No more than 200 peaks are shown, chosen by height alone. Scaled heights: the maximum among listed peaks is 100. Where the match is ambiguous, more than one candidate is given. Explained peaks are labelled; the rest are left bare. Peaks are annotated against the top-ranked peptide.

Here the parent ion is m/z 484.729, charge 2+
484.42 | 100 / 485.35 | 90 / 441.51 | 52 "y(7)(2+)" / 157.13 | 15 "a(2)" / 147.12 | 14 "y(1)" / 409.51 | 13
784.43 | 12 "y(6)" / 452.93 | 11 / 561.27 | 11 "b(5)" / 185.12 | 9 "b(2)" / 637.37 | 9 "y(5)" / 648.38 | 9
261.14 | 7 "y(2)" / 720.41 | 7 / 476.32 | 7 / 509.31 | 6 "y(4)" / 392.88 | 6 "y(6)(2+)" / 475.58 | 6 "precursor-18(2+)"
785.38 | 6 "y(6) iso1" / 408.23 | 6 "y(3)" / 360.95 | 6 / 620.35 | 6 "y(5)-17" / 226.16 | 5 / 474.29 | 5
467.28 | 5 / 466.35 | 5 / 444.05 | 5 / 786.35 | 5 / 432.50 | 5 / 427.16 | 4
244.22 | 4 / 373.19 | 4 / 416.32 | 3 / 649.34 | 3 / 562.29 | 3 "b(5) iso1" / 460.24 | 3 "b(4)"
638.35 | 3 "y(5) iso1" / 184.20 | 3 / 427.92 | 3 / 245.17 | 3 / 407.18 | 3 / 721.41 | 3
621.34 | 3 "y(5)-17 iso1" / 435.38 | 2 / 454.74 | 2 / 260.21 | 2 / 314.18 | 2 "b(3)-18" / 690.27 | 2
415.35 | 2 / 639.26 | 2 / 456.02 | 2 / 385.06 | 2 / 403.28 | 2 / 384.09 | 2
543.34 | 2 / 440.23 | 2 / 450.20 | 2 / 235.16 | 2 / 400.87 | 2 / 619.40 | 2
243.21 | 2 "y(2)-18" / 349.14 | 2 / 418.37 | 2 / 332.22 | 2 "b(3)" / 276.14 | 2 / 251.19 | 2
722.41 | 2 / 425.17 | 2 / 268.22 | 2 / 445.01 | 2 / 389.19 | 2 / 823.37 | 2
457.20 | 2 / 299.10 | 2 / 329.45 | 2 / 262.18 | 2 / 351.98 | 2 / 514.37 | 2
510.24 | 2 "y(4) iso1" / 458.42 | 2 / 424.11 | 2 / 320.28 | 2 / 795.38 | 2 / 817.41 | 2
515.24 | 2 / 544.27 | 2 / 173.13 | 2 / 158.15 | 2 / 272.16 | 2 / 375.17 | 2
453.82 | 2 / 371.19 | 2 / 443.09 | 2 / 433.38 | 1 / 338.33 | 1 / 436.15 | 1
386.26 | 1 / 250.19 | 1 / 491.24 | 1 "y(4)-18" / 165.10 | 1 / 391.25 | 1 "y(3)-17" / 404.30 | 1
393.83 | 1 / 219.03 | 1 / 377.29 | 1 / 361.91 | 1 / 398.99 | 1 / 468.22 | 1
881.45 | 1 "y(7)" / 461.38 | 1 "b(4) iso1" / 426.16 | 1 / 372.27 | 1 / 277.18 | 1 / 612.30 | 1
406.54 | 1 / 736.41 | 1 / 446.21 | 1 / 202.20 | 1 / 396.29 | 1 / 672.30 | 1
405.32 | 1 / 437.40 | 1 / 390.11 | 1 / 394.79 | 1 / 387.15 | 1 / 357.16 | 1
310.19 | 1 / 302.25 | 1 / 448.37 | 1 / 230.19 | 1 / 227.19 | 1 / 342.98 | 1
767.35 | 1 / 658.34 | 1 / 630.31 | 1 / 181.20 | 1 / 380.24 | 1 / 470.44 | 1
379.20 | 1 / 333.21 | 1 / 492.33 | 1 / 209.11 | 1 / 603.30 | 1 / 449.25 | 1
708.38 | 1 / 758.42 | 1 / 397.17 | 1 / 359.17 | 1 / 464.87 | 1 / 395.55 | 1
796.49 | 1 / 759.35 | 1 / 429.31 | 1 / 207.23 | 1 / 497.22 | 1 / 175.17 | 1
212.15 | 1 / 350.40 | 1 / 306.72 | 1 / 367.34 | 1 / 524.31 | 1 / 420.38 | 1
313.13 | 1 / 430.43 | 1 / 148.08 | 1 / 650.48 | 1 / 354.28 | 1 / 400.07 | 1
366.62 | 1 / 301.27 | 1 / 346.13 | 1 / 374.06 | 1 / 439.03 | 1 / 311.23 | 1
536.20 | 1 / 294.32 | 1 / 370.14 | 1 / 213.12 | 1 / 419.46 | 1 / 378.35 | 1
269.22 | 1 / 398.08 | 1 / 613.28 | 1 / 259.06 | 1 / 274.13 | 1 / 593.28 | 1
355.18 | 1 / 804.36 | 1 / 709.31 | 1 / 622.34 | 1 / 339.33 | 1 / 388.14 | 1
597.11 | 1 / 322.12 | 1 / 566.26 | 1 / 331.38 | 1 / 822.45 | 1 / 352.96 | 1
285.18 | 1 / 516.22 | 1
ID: SPM(ox)QTFNK
Confidence: 99%
Other possibilities: none close
Elemental formula: C41H65N11O14S; Share of listed intensity explained: 28%; Bond coverage: 7 of 7; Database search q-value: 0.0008; Measured neutral mass: 967.443 Da

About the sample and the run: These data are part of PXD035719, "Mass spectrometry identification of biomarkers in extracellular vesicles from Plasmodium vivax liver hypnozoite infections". Sample details: material: plasma extracellular vesicles. The peptides result from digestion with trypsin. MS/MS on Orbitrap Fusion Lumos, fragmentation by HCD. MS2 resolution: low (0.5 m/z tolerance).